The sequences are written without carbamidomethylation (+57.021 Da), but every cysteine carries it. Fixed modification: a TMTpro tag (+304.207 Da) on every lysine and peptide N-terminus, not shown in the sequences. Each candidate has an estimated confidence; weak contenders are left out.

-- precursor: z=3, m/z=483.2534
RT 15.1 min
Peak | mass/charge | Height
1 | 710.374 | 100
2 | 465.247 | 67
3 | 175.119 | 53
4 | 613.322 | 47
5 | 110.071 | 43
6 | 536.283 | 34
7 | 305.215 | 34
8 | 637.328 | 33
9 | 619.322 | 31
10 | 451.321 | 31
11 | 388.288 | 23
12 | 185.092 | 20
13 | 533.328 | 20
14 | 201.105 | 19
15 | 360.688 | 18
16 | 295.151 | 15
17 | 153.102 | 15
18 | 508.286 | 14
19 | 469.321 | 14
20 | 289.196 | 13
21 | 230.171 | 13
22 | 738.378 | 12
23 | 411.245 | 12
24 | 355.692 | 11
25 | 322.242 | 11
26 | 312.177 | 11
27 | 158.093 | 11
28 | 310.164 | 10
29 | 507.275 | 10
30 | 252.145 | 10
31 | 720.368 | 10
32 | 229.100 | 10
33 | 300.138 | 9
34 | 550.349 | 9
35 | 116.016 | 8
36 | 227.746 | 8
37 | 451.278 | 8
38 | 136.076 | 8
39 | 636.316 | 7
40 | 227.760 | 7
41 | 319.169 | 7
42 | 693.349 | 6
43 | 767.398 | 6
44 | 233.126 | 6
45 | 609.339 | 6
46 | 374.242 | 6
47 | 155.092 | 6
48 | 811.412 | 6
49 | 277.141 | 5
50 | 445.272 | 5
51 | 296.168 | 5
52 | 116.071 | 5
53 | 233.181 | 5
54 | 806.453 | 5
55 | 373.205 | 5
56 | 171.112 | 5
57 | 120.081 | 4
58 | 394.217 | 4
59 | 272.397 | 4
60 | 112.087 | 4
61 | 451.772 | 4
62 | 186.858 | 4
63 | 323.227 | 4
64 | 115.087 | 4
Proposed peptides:
- CATTPMAVHR (0.99)
Modified residues: only the fixed ones
Theoretical neutral mass: 1446.7396 Da
Precursor error: -0.9 ppm
Bonds covered: 8 of 9
Species: Homo sapiens
Neutral mass: 1446.738 Da
Residues the ladder does not order: M6-A7
Explained peaks:
- 175.12: y1+
- 312.18: y2+
- 411.25: y3+
- 613.32: y5+
- 710.37: y6+
- 355.69: y6++
- 465.25: b1+
- 536.28: b2+
- 637.33: b3+
- 738.38: b4+
- 158.09: y1-NH3+
- 295.15: y2-NH3+
- 394.22: y3-NH3+
- 693.35: y6-NH3+
- 619.32: b3-H2O+
- 720.37: b4-H2O+
- 508.29: a2+
- 609.34: a3+
- 171.11: internal AV
- 201.11: internal PM-CO
- 229.10: internal PM
- 300.14: internal PMA
- 110.07: imm(H)
- 112.09: imm(R-NH3)
- 305.22: intact tag

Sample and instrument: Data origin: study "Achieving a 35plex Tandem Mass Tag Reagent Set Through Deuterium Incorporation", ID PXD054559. Organism: Homo sapiens. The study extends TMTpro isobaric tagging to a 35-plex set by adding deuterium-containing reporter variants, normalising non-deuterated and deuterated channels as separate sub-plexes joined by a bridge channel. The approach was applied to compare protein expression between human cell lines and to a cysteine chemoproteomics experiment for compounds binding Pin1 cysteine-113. Sample conditions: material: cells. Peptides were produced with trypsin as the protease. Frag. method: HCD.